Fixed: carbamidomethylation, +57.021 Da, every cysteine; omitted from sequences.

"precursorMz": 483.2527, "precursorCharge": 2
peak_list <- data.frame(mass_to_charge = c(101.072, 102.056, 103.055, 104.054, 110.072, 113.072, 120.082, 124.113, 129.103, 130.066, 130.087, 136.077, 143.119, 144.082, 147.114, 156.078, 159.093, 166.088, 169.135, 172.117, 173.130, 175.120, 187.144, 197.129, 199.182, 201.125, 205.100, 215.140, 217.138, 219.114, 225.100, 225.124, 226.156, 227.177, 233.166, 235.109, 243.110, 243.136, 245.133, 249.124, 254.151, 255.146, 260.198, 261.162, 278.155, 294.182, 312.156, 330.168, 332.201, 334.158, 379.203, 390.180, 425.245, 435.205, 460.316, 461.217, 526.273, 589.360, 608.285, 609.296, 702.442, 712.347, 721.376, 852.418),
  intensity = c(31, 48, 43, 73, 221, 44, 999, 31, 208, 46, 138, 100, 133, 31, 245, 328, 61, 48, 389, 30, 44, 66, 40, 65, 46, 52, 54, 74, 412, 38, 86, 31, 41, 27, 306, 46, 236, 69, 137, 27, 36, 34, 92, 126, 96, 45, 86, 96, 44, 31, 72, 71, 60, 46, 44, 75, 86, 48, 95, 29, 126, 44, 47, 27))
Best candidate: IMIFAFSH
Conf.: very strong, 99%
Formula: C47H68N10O10S
Precursor error: +7.0 ppm
Protein: Amino acid transporter (GNP1, Q59RL1)
Protein positions: 572-579
Precursor neutral mass: 964.491 Da
Labelled peaks: Imm-M = 104.054 | Imm-H = 110.072 | Imm-F = 120.082 | y1 = 156.078 | a2 = 217.138 | internal-FA = 219.114 | y2-H2O = 225.100 | internal-IF-CO = 233.166 | internal-FS = 235.109 | y2 = 243.110 | b2 = 245.133 | internal-IF = 261.162 | internal-IFA = 332.201 | y3 = 390.180 | y4 = 461.217 | y5 = 608.285 | y6 = 721.376 | y7 = 852.418

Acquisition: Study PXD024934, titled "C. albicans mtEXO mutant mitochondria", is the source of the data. The sample is from Candida albicans. Experimental condition: material: isolated mitochondria; extract: FASP trypsin digest. Digestion of the proteins employed trypsin. Run on LTQ Orbitrap Elite, fragmented with HCD.